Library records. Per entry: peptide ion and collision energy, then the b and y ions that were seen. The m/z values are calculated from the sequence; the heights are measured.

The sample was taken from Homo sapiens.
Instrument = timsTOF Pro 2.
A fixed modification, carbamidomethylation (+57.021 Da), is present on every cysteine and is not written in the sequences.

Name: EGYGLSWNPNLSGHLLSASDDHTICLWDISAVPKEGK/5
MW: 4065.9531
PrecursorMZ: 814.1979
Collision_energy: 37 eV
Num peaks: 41
279.666 44 y5++
329.200 41 y6++
333.177 18 y3+
350.135 17 b3+
364.719 34 y7++
407.156 24 b4+
408.235 29 y8++
461.272 5 y4+
464.777 28 y9++
520.240 35 b5+
522.290 23 y10++
558.325 73 y5+
607.272 56 b6+
615.330 9 y11++
657.393 87 y6+
728.430 43 y7+
751.887 8 y13++
793.352 17 b7+
815.462 100 y8+
858.953 21 y15++
869.931 6 b16++
907.394 36 b8+
913.447 24 b17++
928.546 5 y9+
948.966 24 b18++
984.996 14 y17++
1004.447 3 b9+
1042.510 37 y18++
1043.573 23 y10+
1049.995 18 b20++
1118.490 30 b10+
1121.544 19 y20++
1165.060 43 y21++
1176.038 15 b22++
1221.602 22 y22++
1229.652 26 y11+
1278.144 21 y23++
1342.737 15 y12+
1346.674 11 y24++
1418.700 23 y26++
1615.851 6 y14+

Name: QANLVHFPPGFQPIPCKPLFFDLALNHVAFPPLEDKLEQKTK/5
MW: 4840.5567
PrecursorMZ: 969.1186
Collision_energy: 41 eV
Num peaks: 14
376.255 92 y3+
427.230 62 b4+
526.298 50 b5+
663.357 38 b6+
668.844 87 b12++
713.401 100 y12++
810.426 53 b7+
822.454 86 y14++
940.517 96 y16++
966.501 34 b17++
997.539 88 y17++
1336.680 52 b12+
1425.795 42 y12+
1455.792 7 y25++

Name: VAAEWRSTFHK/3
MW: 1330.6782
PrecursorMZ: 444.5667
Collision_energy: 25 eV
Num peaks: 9
284.172 52 y2+
431.240 55 y3+
481.254 82 y7++
532.288 18 y4+
581.294 100 y9++
616.812 42 y10++
619.320 39 y5+
961.500 16 y7+
1048.521 12 b9+

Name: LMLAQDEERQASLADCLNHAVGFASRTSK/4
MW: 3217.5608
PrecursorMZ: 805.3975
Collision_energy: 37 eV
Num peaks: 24
245.132 60 b2+
358.216 52 b3+
429.253 60 b4+
557.312 24 b5+
580.812 80 y11++
607.795 91 b10++
637.834 97 y12++
643.314 77 b11++
649.363 30 y6+
686.830 96 b12++
743.372 97 b13++
801.381 80 b7+
831.904 57 y15++
836.404 50 b15++
853.453 83 y8+
867.423 73 y16++
923.965 36 y17++
930.424 37 b8+
952.521 14 y9+
967.481 100 y18++
1023.558 12 y10+
1285.610 40 b23++
1285.620 32 b11+
1372.653 38 b12+